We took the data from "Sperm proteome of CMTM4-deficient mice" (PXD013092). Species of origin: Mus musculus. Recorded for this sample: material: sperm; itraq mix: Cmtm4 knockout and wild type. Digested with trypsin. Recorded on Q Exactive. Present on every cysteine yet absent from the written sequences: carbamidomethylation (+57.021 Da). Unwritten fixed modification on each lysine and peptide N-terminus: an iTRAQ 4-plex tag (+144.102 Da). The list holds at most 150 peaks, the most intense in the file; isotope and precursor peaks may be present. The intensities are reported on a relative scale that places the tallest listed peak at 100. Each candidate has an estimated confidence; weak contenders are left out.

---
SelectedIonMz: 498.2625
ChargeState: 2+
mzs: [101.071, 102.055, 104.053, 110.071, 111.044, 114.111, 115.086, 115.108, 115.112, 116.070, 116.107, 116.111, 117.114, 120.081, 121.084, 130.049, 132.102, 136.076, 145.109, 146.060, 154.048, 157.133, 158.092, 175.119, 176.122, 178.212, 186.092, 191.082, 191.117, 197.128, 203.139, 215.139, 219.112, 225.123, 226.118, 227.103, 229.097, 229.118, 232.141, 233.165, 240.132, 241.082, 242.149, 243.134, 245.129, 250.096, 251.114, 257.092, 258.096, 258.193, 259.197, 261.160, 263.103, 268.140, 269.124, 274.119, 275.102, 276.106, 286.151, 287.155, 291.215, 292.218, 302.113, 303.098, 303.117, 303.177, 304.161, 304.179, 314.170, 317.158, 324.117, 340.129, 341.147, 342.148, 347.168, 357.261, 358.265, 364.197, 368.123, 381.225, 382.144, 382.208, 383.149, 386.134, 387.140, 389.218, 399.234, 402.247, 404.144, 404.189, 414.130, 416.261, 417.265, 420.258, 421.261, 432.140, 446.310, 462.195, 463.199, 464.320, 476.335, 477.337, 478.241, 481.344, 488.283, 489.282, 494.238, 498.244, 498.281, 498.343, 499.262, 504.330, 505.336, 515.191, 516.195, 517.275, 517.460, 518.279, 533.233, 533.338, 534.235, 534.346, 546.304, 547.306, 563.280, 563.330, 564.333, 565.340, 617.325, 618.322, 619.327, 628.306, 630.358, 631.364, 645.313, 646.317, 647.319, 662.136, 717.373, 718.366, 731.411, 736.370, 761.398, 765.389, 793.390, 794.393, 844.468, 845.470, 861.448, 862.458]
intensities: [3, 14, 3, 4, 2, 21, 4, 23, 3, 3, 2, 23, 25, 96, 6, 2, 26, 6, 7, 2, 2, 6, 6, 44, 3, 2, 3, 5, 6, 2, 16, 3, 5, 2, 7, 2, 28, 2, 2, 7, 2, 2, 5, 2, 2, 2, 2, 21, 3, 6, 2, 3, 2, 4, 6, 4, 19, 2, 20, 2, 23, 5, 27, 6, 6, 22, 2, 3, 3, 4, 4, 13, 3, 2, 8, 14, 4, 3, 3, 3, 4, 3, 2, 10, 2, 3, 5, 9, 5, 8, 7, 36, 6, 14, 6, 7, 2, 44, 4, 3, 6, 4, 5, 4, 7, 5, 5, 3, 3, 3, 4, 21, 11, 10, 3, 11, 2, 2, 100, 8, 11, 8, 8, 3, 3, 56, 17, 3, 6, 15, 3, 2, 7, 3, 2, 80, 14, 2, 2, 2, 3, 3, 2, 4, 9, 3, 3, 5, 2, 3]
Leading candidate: SDDALFAL
ID confidence: almost certain
Modifications: only the fixed ones
Monoisotopic mass: 994.5093 Da
Error: +1.1 ppm
Explained intensity: 40%
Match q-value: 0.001
Protein: TOM1-like protein 2 (Tom1l2, Q5SRX1)
Residues: 500-507
Species: Mus musculus
Matched peaks: 533.233 is b4; 120.081 is F immonium; 646.317 is b5; 462.195 is b3; 132.102 is y1; 117.114 is reporter ion; 115.108 is reporter ion; 116.111 is reporter ion; 114.111 is reporter ion; 203.139 is y2; 618.322 is a5; 647.319 is b5+i; 534.235 is b4+i; 793.390 is b6; 347.168 is b2; 145.109 is whole tag; 121.084 is F immonium+i; 463.199 is b3+i; 765.389 is a6; 794.393 is b6+i; 619.327 is a5+i; 115.112 is reporter ion; 232.141 is b1; 628.306 is b5-H2O; 116.107 is reporter ion